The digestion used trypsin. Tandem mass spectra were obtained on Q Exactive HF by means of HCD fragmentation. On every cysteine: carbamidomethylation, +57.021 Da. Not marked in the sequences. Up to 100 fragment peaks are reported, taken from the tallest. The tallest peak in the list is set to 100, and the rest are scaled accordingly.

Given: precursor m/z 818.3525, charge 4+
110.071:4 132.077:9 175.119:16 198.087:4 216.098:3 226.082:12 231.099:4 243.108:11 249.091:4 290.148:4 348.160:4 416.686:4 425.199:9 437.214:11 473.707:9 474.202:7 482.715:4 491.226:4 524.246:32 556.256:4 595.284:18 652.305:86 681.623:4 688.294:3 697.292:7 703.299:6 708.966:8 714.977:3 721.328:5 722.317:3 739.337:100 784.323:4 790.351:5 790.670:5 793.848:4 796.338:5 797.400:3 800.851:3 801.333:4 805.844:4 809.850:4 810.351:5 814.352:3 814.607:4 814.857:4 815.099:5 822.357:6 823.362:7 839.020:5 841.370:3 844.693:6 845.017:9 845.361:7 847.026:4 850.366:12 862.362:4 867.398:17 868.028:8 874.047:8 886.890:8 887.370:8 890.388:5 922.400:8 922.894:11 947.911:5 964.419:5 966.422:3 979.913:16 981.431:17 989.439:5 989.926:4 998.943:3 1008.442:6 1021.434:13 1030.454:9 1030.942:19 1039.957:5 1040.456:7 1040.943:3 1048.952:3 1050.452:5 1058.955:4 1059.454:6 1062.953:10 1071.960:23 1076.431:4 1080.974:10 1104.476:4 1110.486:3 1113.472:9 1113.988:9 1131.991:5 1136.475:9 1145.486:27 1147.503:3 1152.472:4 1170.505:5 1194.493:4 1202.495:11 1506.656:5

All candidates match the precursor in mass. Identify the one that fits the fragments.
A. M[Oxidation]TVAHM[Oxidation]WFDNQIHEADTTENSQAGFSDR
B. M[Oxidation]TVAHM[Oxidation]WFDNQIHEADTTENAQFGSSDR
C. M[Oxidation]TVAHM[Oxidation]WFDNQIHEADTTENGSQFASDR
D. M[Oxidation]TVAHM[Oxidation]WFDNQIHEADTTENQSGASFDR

D, namely M[Oxidation]TVAHM[Oxidation]WFDNQIHEADTTENQSGASFDR. Matched b and y fragment ions: 23 for A, 21 for B, 22 for C and 27 for D.

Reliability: confident, 99%
Annotated peaks: imm(H) = 110.071; y1 = 175.119; internal QS-H2O = 198.087; internal QS = 216.098; internal TE = 231.099; internal NQ = 243.108; b2 = 249.091; y2 = 290.148; b3 = 348.160; y8-H2O²⁺ = 425.199; y3 = 437.214; y9-NH3²⁺ = 482.715; y9²⁺ = 491.226; y4 = 524.246; b5 = 556.256; y5 = 595.284; y6 = 652.305; b11-H2O²⁺ = 688.294; b11²⁺ = 697.292; b6 = 703.299; y7-H2O = 721.328; y7-NH3 = 722.317; y7 = 739.337; y15-NH3²⁺ = 805.844; y15²⁺ = 814.352; y15²⁺ 13C = 814.857; b13²⁺ = 822.357; b21³⁺ = 844.693; y8-NH3 = 850.366; y8 = 867.398; b14²⁺ = 886.890; b15²⁺ = 922.400; b15²⁺ 13C = 922.894; y9-NH3 = 964.419; b16²⁺ = 979.913; y9 = 981.431; b17-H2O²⁺ = 1021.434; b17²⁺ = 1030.454; b18-H2O²⁺ = 1071.960; b18²⁺ = 1080.974; y10 = 1110.486; b19-H2O²⁺ = 1136.475; b19²⁺ = 1145.486; y11-NH3 = 1194.493; b20²⁺ = 1202.495; b12 = 1506.656